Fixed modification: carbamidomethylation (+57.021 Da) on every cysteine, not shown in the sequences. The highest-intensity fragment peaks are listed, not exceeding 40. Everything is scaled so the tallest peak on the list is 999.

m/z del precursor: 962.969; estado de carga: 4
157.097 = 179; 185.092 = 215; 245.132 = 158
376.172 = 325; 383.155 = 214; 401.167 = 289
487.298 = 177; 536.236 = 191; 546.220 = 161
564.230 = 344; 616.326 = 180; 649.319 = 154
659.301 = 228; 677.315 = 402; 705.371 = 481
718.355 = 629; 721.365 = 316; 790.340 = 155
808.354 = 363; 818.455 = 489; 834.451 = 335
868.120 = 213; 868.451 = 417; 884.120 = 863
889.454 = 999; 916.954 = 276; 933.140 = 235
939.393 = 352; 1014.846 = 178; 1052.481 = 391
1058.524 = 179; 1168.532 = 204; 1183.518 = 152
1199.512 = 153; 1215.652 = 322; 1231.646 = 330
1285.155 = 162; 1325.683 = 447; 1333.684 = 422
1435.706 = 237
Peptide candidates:
1. SPSEYLMMLMPPSQEEEKDKPVAPSNVLSM[Oxidation]AQLR 85%
2. SPSEYLMMLM[Oxidation]PPSQEEEKDKPVAPSNVLSMAQLR 5%
Modifications: oxidation on M30
Theoretical neutral mass: 3847.8505 Da
Bonds covered: 13 of 33
Neutral mass: 3847.847 Da
Matched peaks (top candidate):
y24(3+)	889.454
y24(2+)	1333.684
b6	677.315
b9	1052.481
b7	808.354
b8	939.393
b5	564.230
y7	834.451
y11	1231.646
int. LMM	376.172
y6	721.365
b4	401.167
y32(4+)	916.954
y25(3+)	933.140
b6-18	659.301
b2	185.092
b4-18	383.155
a5	536.236
y11(2+)	616.326
a2	157.097
y4	487.298
y23(2+)	1285.155
b5-18	546.220
int. LM	245.132
b7-18	790.340
a6	649.319
b10	1183.518

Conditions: The sample was sourced from Homo sapiens. The proteins were cleaved with trypsin. Fragmentation | HCD.